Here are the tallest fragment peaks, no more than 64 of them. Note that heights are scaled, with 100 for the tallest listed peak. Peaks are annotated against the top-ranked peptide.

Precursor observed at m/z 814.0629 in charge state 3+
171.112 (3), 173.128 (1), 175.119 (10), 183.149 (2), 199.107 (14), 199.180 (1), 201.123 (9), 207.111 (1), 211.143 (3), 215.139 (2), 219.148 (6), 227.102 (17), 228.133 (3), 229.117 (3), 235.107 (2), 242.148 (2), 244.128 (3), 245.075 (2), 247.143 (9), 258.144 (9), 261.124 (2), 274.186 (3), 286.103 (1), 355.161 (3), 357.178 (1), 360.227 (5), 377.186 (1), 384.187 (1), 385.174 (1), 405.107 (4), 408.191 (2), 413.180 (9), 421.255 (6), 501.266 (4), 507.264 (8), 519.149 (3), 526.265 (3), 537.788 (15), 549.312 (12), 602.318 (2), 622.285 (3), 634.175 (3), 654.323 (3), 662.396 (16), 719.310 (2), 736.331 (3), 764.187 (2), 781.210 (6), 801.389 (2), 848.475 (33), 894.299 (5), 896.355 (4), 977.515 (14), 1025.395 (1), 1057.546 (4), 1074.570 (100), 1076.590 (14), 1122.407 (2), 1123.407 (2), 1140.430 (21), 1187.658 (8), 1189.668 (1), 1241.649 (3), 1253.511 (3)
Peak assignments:
m/z 175.119: y1 +R
m/z 274.186: y2 +V
m/z 421.255: y3 +F
m/z 549.312: y4 +Q
m/z 662.396: y5 +L
m/z 848.475: y6 +W
m/z 977.515: y7 +E
m/z 1074.570: y8 +P
m/z 537.788: y8++
m/z 1187.658: y9 +L
m/z 247.143: b2 +VF
m/z 360.227: b3 +I
m/z 507.264: b4 +M(ox)
m/z 622.285: b5 +D
m/z 736.331: b6 +N
m/z 896.355: b7 +C(cam)
m/z 1025.395: b8 +E
m/z 1140.430: b9 +D
m/z 1253.511: b10 +I
m/z 1057.546: y8-NH3
m/z 719.310: b6-NH3
m/z 1123.407: b9-NH3
m/z 219.148: a2
m/z 183.149: int(LP-CO)
m/z 199.107: int(PE-CO)
m/z 201.123: int(DI-CO)
m/z 211.143: int(LP)
m/z 227.102: int(PE)
m/z 229.117: int(DI)
m/z 242.148: int(LQ)
m/z 245.075: int(ED)
m/z 261.124: int(IM(ox))
m/z 405.107: int(C(cam)ED)
m/z 408.191: int(FIM(ox))
m/z 413.180: int(PEW)
m/z 519.149: int(DNC(cam)E)
m/z 526.265: int(LPEW)
m/z 654.323: int(PEWLQ)
m/z 801.389: int(PEWLQF)
First choice: VFIM(ox)DNC(cam)EDILPEWLQFVR
Confidence: 0.99
Runners-up: none
Monoisotopic mass: 2439.1603 Da
Precursor mass error: +2.7 ppm
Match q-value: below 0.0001
Protein: Heat shock protein 90 (Q5DK78)
Position in protein: 322-340
Species: Phaeodactylum tricornutum
Order not fixed by the main ion series: V1-F2

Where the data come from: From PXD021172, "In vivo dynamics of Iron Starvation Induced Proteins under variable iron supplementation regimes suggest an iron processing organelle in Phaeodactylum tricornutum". The sample under study is from Phaeodactylum tricornutum. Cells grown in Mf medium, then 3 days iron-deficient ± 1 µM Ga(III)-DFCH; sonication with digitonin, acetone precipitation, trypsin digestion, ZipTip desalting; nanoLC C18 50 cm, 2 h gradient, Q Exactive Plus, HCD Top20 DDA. enzyme=trypsin. Which instrument? Q Exactive Plus.